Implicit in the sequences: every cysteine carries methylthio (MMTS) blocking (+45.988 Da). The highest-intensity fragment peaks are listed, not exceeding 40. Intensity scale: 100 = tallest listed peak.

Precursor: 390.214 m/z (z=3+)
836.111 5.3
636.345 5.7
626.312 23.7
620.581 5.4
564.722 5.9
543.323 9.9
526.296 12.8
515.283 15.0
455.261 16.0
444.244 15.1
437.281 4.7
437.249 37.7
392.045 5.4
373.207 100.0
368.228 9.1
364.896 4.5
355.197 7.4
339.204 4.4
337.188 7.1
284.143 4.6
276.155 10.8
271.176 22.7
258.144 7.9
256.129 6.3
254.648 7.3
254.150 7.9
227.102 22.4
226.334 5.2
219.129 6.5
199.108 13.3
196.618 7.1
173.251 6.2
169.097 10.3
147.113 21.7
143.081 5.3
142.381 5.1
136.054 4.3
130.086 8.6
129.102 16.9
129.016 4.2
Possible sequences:
1) KAAPSAQAAPEK - 0.99
Calculated mass: 1167.6248 Da; Cleavages seen: 9 of 11; Order not shown by the fragments: K1-A3
Annotated peaks: 129.102 [y1-H2O+], 130.086 [y1-NH3+], 143.081 [int. AA], 147.113 [y1+], 169.097 [int. AP], 199.108 [int. PE-CO], 219.129 [b5-H2O++], 227.102 [int. PE], 254.150 [b3-NH3+], 254.648 [b6-H2O++], 256.129 [int. APS], 258.144 [y5++], 271.176 [b3+], 276.155 [y2+], 355.197 [y3-H2O+], 368.228 [b4+], 373.207 [y3+], 437.249 [b5-H2O+], 444.244 [y4+], 455.261 [b5+], 515.283 [y5+], 526.296 [b6+], 626.312 [y6-NH3+], 636.345 [b7-H2O+]

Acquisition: This one is from Marchantia polymorpha. Digestion: trypsin. Tandem mass spectra were obtained on Orbitrap Exploris 480 by means of HCD fragmentation.